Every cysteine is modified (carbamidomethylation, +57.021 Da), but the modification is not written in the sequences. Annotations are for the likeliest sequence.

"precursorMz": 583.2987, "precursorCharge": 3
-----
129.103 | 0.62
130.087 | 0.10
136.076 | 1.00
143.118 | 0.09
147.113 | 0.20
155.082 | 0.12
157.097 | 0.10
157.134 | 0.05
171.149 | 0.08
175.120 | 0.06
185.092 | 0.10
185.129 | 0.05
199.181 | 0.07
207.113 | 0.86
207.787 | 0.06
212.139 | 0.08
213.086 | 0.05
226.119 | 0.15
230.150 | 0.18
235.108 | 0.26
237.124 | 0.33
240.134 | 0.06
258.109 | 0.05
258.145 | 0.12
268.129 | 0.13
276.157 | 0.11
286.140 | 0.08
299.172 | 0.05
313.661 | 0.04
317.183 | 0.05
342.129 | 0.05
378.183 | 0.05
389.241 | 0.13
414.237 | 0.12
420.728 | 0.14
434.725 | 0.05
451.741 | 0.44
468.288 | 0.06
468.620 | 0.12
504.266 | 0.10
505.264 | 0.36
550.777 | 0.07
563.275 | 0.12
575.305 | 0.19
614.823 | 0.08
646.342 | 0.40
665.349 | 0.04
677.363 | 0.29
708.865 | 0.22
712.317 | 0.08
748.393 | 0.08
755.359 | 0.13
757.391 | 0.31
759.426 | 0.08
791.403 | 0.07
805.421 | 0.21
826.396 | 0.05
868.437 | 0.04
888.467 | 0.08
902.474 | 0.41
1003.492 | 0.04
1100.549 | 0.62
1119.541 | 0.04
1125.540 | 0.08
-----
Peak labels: nothing assigned
Likeliest peptide: no confident match

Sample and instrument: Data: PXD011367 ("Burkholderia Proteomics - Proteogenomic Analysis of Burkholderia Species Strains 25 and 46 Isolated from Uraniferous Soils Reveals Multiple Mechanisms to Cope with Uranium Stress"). Source species: Burkholderia sp. H5.7(2011). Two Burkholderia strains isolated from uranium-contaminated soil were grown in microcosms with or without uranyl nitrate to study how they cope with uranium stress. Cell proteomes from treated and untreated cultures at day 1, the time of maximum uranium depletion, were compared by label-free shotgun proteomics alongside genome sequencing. Sample conditions: strain: SRS-46; genome: SAMN08567954; material: cells; treatment: untreated (no uranium); dose: 0 µM uranium; time: 1 day; medium: 4 M medium with 0.04% yeast extract. enzyme=trypsin. Instrument | Q Exactive.